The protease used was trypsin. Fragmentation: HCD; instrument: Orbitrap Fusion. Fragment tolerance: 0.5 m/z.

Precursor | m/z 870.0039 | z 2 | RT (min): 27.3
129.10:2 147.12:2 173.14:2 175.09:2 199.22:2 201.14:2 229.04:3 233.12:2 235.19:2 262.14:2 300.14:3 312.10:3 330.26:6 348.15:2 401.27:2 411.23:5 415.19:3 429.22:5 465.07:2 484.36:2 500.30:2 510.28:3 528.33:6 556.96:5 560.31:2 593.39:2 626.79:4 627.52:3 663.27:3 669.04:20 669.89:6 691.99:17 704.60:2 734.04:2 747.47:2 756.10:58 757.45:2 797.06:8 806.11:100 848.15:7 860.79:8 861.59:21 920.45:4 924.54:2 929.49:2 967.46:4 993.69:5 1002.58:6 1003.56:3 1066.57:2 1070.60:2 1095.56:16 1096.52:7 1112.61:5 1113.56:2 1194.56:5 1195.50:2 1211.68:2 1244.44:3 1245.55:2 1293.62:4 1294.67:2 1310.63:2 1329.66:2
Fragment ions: 129.10 = y1-18, 147.12 = y1, 201.14 = a2, 229.04 = b2, 312.10 = b3-18, 330.26 = b3, 401.27 = a4, 411.23 = b4-18, 429.22 = b4, 500.30 = a5, 510.28 = b5-18, 528.33 = b5, 556.96 = y9^2, 756.10 = y13^2, 797.06 = b14^2, 1095.56 = b10, 1096.52 = b10 iso1, 1112.61 = y9, 1113.56 = y9 iso1
ID: LDTVVVPTNRPMIRK [secure, 99%]
PTMs: none
Chemical formula: C76H135N23O21S
Monoisotopic mass: 1737.9924 Da
Precursor error: +0.5 ppm
Explained intensity: 34%
Order not fixed by the main ion series: L1-D2, P7-R10, P11-R14